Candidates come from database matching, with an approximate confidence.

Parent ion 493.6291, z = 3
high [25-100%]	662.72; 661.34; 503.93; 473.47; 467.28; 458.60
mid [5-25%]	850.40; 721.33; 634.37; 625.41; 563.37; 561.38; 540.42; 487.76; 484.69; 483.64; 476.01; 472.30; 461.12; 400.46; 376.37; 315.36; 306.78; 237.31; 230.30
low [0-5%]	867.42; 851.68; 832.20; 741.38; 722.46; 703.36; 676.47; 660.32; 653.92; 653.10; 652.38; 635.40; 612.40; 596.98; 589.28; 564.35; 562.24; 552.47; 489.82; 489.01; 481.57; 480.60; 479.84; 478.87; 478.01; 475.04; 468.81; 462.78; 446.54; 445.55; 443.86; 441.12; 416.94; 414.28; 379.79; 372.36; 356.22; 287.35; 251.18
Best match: (tmt)-GIYASERPK(tmt)
Confidence in the match: high, 99%
Elemental formula: C61[13C]8H113N15[15N]2O18
Calculated monoisotopic mass: 1477.8659 Da
Precursor mass error: -0.3 ppm
Source protein: Dapper homolog 3 (Dact3, Q0PHV7)
Position in protein: 156-164
Organism: Mus musculus
Observed mass: 1477.865 Da
Matched peaks: 315.36 [y3^2], 372.36 [a2], 376.37 [y1], 379.79 [y4^2], 400.46 [b2], 458.60 [y6^2], 473.47 [y2], 487.76 [precursor-18^3], 503.93 [b7^2], 540.42 [y7^2], 552.47 [b8^2], 563.37 [b3], 564.35 [b3 isotope], 596.98 [y8^2], 612.40 [y3-17], 634.37 [b4], 635.40 [b4 isotope], 721.33 [b5], 722.46 [b5 isotope], 850.40 [b6]

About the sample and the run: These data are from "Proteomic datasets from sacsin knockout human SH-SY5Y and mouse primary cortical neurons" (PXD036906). organism=Mus musculus. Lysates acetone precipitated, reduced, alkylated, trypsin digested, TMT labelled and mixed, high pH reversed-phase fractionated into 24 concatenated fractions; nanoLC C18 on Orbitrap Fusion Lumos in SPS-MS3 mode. The sample was digested using trypsin. Fragmentation = CID. Fragments were measured at unit resolution, so match them within 0.5 m/z.